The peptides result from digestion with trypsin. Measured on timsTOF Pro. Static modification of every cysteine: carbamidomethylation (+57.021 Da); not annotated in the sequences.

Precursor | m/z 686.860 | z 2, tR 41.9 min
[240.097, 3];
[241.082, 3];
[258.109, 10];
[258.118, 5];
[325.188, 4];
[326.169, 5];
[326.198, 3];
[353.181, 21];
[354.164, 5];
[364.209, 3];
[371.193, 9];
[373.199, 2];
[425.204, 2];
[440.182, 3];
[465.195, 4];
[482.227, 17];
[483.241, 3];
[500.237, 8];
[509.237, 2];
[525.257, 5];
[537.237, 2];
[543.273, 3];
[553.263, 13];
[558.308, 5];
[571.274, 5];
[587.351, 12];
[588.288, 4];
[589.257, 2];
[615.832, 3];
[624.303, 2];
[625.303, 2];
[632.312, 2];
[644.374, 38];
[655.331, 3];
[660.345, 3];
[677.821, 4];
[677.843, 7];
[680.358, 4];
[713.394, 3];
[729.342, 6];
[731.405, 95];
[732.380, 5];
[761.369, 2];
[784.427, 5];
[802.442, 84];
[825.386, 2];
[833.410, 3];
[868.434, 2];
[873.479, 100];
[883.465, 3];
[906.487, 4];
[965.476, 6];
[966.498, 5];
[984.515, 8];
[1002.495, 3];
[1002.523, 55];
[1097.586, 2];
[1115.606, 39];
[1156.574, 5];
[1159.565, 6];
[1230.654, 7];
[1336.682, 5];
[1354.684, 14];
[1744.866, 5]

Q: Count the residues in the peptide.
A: Its length is 13 residues.

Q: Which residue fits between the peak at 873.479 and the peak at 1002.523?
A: Delta = 129.044; match: glutamate (E) (residue mass 129.043).

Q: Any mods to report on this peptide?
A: No, none to report.

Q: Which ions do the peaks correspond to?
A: y9 (873.479); y7 (731.405); y8 (802.442); y10 (1002.523); y11 (1115.606); y6 (644.374); b3-18 (353.181); b4-18 (482.227); b5-18 (553.263); y5 (587.351); b2 (258.109); b3 (371.193); b4 (500.237); y10-18 (984.515); b7 (729.342); b3-17 (354.164); b5 (571.274); y8-18 (784.427); y11^2+ (558.308); b2-18 (240.097); b2-17 (241.082); y7-18 (713.394); b6-18 (624.303); y11-18 (1097.586)

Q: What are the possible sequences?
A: EQLEAASGGELLR
Est. probability: 99%
Other candidates: none in contention

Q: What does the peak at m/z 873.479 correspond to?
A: Peak m/z 873.479 -> y9: the last 9 residues (AASGGELLR), charge 1+.

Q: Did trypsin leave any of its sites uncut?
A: It has none.